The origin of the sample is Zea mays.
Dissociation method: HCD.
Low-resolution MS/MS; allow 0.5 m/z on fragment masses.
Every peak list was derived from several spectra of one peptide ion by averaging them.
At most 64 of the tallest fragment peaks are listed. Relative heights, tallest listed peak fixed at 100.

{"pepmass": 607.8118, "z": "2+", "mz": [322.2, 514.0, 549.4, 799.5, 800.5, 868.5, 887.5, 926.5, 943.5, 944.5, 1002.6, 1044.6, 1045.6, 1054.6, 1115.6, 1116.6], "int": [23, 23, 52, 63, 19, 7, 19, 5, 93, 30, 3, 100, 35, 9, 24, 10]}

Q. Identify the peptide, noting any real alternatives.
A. VATGSYSNIFR
Reliability: almost certain

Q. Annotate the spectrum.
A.
y2: 322.2
y9-18^2+: 514.0
y4: 549.4
y6: 799.5
y6 M+1: 800.5
y7-18: 868.5
y8-17: 926.5
y8: 943.5
y8 M+1: 944.5
y9: 1044.6
y9 M+1: 1045.6
y10: 1115.6
y10 M+1: 1116.6